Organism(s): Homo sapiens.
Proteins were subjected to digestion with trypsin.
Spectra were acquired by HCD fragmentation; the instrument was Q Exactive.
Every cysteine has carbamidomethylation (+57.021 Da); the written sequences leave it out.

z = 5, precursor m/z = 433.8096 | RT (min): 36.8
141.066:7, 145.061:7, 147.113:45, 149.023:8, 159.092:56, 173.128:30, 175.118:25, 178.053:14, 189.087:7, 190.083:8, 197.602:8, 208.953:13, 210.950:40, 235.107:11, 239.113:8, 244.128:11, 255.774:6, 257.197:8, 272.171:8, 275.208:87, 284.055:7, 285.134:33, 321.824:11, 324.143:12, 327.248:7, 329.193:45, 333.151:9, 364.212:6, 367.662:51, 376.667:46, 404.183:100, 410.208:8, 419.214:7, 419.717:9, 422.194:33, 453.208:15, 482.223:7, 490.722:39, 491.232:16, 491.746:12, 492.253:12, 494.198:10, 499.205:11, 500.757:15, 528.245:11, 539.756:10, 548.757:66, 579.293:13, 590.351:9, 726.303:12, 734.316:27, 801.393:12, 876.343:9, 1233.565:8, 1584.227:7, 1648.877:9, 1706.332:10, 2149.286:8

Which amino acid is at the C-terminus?
Lysine [K].

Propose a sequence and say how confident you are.
HFHWGSLDGQGSEHTVDKK
Conf.: 99%

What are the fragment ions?
b3-H2O = 404.183; y2 = 275.208; imm W = 159.092; b6-H2O++ = 367.662; b6++ = 376.667; y1 = 147.113; b8++ = 490.722; b2 = 285.134; b3 = 422.194; b6-H2O = 734.316; internal-HTVD = 453.208; y9++ = 500.757; b5-H2O++ = 324.143; internal-DK = 244.128; y5 = 590.351; b5++ = 333.151; y2-H2O = 257.197; internal-HT = 239.113; internal-GS = 145.061; y6++ = 364.212

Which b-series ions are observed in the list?
b2, b3, b5, b6 and b8.

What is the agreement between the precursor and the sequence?
The m/z should be 433.8090 in theory, so the error is +1.4 ppm.

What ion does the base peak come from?
Peak m/z 404.183 -> b3-H2O: the first 3 residues (HFH), charge 1+ after loss of water.

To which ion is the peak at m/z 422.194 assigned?
Identity of m/z 422.194: b3 - the first 3 residues (HFH), charge 1+.